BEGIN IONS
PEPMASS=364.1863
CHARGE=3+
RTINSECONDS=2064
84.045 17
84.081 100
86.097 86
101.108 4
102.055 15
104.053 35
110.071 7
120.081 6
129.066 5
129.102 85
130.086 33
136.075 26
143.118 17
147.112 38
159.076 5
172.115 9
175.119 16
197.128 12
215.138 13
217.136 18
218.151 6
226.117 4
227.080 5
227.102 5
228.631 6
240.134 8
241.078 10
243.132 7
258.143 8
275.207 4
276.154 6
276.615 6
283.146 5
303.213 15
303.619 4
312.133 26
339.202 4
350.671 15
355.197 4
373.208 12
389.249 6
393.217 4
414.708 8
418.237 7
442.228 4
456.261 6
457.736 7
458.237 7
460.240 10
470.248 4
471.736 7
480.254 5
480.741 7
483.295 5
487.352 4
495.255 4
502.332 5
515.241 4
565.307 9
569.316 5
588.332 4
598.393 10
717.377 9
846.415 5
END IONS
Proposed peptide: MLEEKSPEK
Reliability: high, 99%
PTMs: none
Precursor mass error: -0.5 ppm
Bond coverage: 8 of 8
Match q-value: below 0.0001
Residues the ladder does not order: none
Peak labels: 84.081 -> imm K-NH3; 86.097 -> imm L/I; 129.102 -> y(1)-H2O+; 147.112 -> y(1)+; 104.053 -> imm M; 130.086 -> y(1)-NH3+; 217.136 -> a(2)+; 84.045 -> imm E-H2O; 350.671 -> b(6)-H2O++; 102.055 -> imm E; 373.208 -> y(3)+; 460.240 -> y(4)+; 717.377 -> y(6)+; 258.143 -> y(2)-H2O+; 414.708 -> y(7)-H2O++; 471.736 -> y(8)-NH3++; 276.154 -> y(2)+; 480.254 -> y(8)++; 846.415 -> y(7)+; 588.332 -> y(5)+; 101.108 -> imm K; 442.228 -> y(4)-H2O+; 355.197 -> y(3)-H2O+

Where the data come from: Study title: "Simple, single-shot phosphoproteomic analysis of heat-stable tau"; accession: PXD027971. Organisms in this study: Macaca mulatta and Rattus norvegicus. Experimental condition: material: dorsolateral prefrontal cortex; time: 25.3 years of age; age group: aged; extract: heat-stable fraction, total lysate (unenriched). The proteins were cleaved with trypsin. The data come from Q Exactive.